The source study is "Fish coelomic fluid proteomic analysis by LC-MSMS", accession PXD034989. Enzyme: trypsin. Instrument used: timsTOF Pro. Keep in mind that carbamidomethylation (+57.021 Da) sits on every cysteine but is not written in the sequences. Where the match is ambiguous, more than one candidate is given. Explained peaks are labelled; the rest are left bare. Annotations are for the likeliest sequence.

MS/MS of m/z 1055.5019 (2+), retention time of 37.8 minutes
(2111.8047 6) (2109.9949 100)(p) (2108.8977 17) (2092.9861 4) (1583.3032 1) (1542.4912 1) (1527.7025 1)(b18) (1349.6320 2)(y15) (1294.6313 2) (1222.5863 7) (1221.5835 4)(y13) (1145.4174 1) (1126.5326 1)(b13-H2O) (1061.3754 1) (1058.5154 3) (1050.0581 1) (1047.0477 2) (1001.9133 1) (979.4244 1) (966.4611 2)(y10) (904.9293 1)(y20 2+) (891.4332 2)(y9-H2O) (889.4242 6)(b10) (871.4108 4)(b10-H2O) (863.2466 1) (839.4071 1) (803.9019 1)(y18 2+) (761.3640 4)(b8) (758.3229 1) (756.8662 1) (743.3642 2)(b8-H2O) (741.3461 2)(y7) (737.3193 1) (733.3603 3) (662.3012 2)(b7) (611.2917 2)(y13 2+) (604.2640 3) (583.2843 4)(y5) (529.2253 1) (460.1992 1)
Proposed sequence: LTSSDTGVGAPASGPASAGSYTR (highly likely)
PTMs: none
Mass error: -3.9 ppm
Intensity explained: 69%
Neutral mass: 2108.989 Da
Residues the ladder does not order: L1-S3, S4-D5, T6-G7, G9-A10, P11-S13, G14-A16, S17-A18, G19-R23